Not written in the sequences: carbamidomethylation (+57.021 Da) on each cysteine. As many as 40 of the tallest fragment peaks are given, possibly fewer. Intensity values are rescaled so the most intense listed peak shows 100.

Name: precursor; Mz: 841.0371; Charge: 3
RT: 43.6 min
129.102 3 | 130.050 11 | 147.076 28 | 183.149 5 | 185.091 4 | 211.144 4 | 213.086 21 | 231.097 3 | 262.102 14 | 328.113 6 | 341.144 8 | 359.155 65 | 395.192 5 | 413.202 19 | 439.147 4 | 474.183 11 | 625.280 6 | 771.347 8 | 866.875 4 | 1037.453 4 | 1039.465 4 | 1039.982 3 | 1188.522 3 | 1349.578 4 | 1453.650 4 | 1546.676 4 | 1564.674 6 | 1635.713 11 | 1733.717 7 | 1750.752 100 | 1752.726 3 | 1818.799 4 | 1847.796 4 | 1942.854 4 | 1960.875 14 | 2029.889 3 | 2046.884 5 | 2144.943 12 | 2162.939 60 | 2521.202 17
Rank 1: [Gln->pyro-Glu]-QDTEEKSRSFSASQADPLSDPDQ
Probability correct: 98%
Calculated mass: 2520.0888 Da
Precursor mass error: +0.3 ppm
Backbone bonds with an ion: 11 of 22
From protein: Pro-glucagon (GCG, P01275)
Taxon: Homo sapiens
Measured neutral mass: 2520.089 Da
Peak identities: y1-NH3 = 130.050 | y1 = 147.076 | int. PL-CO = 183.149 | int. DP-CO = 185.091 | int. PL = 211.144 | int. DP = 213.086 | int. TE = 231.097 | y2 = 262.102 | b3 = 328.113 | y3-H2O = 341.144 | y3 = 359.155 | int. DPLS = 413.202 | b4-H2O = 439.147 | y4 = 474.183 | int. PLSDPD = 625.280 | y7 = 771.347 | b16-H2O++ = 866.875 | b12 = 1349.578 | b14-H2O = 1546.676 | b14 = 1564.674 | b15 = 1635.713 | b16-NH3 = 1733.717 | b16 = 1750.752 | b17 = 1847.796 | b18-H2O = 1942.854 | b18 = 1960.875 | b19-H2O = 2029.889 | b20-H2O = 2144.943 | b20 = 2162.939

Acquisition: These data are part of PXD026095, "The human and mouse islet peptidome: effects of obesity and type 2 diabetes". The study's record names Homo sapiens and Mus musculus. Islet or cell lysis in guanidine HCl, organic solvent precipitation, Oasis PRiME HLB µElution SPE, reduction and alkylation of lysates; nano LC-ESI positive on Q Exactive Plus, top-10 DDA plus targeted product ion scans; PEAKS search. Proteolytic digestion was not part of the sample preparation.